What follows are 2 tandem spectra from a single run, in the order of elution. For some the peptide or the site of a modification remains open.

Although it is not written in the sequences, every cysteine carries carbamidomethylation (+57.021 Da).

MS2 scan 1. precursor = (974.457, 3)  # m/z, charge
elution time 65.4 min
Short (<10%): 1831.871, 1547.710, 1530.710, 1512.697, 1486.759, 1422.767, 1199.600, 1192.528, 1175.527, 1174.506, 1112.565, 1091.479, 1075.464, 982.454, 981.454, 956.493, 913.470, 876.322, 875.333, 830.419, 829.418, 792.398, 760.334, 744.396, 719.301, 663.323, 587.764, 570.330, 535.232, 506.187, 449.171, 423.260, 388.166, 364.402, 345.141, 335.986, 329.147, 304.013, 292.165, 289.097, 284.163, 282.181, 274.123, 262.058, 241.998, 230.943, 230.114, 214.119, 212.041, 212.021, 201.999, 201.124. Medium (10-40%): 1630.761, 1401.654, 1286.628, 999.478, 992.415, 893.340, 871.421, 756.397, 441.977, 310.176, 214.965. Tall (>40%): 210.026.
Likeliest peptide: no peptide assigned

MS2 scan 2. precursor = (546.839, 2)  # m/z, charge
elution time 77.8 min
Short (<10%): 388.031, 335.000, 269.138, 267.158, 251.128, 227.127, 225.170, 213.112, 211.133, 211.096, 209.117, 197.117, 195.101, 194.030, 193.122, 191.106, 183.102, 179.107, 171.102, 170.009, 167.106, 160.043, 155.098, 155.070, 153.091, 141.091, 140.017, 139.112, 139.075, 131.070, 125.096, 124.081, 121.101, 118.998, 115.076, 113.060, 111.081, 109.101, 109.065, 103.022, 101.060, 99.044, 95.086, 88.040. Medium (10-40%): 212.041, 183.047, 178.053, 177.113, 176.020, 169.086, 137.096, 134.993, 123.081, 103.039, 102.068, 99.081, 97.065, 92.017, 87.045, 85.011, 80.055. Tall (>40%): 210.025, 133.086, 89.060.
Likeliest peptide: no reliable match

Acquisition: Sample organism: Arabidopsis thaliana. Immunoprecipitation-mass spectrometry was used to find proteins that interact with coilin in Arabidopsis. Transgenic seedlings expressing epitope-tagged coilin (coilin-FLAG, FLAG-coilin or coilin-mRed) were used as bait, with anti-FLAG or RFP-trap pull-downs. Conditions of this sample: strain: Col-0; material: seedlings; time: 2 weeks old. The proteins were cleaved with trypsin. Mass spectrometer: Q Exactive. Fragmentation method: HCD.